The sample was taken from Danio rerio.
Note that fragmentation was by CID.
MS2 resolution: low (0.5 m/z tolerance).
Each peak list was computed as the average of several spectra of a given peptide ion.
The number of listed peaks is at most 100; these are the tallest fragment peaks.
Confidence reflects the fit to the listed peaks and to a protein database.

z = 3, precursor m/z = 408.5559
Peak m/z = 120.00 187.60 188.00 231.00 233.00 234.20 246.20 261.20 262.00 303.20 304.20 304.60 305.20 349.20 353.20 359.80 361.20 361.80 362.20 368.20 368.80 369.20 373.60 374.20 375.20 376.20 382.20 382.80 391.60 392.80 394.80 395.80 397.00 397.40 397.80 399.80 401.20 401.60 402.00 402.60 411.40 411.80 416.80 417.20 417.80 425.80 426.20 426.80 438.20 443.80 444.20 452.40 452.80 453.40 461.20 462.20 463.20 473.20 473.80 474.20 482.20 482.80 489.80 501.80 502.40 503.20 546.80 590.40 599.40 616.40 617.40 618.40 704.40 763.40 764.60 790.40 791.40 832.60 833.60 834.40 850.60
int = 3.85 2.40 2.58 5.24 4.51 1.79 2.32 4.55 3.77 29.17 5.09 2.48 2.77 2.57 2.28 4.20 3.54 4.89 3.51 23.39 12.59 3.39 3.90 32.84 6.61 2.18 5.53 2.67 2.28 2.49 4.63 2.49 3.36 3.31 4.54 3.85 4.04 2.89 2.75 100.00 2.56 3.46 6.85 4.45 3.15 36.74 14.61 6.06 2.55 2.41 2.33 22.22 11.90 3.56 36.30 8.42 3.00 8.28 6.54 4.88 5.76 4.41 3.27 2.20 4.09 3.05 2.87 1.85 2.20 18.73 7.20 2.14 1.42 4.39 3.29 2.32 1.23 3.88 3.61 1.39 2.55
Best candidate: LFLQNFSAGAR, secure, 99%
Matched intensity: 53%
Protein match: Parvalbumin-2 (pvalb2, Q9I8V0)
Position in protein: 66-76
Protein's organism: Danio rerio
Stretches of unproven order: L1-F2, L3-N5, S7-A8, A10-R11
What each peak is: 402.60 [precursor-H2O+++], 425.80 [y8++ or b7++], 461.20 [y5 or b8++], 374.20 [y4 or b3], 303.20 [y3], 452.40 [b8-H2O++], 616.40 [b5], 473.20 [y9-H2O++], 617.40 [b5 isotope], 482.20 [y9++], 261.20 [b2], 763.40 [b6], 120.00 [F immonium], 304.60 [y6++], 246.20 [y2]